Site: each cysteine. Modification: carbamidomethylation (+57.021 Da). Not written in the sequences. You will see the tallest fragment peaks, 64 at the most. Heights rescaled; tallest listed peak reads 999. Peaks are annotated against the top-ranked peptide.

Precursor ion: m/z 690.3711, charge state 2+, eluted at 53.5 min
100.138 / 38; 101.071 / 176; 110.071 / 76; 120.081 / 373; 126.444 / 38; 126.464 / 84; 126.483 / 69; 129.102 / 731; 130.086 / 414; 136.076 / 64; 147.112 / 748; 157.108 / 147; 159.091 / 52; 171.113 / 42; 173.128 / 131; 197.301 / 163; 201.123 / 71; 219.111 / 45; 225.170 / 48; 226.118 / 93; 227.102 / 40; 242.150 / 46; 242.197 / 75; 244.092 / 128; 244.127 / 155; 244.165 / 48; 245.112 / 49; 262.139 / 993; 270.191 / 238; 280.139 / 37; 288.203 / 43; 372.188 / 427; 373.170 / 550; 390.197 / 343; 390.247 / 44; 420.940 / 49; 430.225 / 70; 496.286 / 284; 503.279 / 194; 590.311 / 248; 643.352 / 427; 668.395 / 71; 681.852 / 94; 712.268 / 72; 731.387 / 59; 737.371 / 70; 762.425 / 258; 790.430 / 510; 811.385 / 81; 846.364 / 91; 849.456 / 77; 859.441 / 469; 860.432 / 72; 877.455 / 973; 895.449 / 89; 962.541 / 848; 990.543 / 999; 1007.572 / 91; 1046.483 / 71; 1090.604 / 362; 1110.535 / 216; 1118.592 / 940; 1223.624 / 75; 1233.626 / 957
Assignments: b8 990.543 | y2 262.139 | b7 877.455 | b10 1233.626 | b9 1118.592 | a8 962.541 | y1 147.112 | y1-H2O 129.102 | y3-NH3 373.170 | b6 790.430 | b7-H2O 859.441 | y3-H2O 372.188 | b5 643.352 | y1-NH3 130.086 | immonium F 120.081 | a9 1090.604 | y3 390.197 | b4 496.286 | a6 762.425 | y5 590.311 | b2 270.191 | y9 1110.535 | y4 503.279 | immonium Q 101.071 | y2-H2O 244.127 | internal-SL-CO 173.128 | internal-QD 244.092 | prec-NH3++ 681.852 | a7 849.456 | a2 242.197 | y10 1223.624 | b7-NH3 860.432 | internal-SL 201.123 | y6 737.371 | b7-H2O++ 430.225 | y2-NH3 245.112 | internal-LQ 242.150 | internal-PE 227.102
Candidate: RLPEFFSLQDK
Probability correct: 0.99
Other contenders: -
Calculated mass: 1378.7245 Da
Bonds covered: 9 of 10
From protein: Uncharacterized protein (SMACR_04992, A0A8S8ZZE8)
Residues the ladder does not order: P3-E4

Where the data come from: Taxon: Sordaria macrospora. Recorded for this sample: strain: R19027 (wild type); genotype: wild type; genome: PRJNA391581; material: mycelium; time: 7 days; medium: BMM liquid medium; method: trypsin digestion, pH 8. Proteolysis was carried out with trypsin.